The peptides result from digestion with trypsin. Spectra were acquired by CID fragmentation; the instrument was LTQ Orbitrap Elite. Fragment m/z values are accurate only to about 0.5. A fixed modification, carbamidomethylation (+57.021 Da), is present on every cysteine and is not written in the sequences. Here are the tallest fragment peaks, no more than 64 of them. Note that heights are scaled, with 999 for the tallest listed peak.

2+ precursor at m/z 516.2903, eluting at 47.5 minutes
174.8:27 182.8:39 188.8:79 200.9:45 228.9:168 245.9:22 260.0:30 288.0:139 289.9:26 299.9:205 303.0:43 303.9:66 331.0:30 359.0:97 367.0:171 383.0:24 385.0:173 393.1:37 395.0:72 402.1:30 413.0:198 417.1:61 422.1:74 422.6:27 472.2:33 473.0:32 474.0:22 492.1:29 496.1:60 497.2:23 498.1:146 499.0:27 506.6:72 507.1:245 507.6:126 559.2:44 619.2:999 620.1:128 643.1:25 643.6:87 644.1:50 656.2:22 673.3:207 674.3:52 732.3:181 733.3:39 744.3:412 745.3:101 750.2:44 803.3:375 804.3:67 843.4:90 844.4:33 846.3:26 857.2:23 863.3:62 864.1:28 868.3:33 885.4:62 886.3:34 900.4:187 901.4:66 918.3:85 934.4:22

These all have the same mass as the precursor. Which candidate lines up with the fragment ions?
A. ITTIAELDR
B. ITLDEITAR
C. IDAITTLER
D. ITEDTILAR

Final answer: C, IDAITTLER. Count of matched b and y ions: 5 for A, 4 for B, 14 for C and 7 for D.

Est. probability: 99%
Fragment ions:
y5	619.2
y7	803.3
precursor-H2O^2	507.1
b3	299.9
b4	413.0
y8-H2O	900.4
y6	732.3
a4	385.0
y6^2	367.0
b2	228.9
y5 13C	620.1
y8	918.3
b4-H2O	395.0
y7 13C	804.3
y2	303.9
y3	417.1
b5-H2O	496.1
a2	200.9
y6 13C	733.3
y1	174.8
b5-H2O 13C	497.2
b8	857.2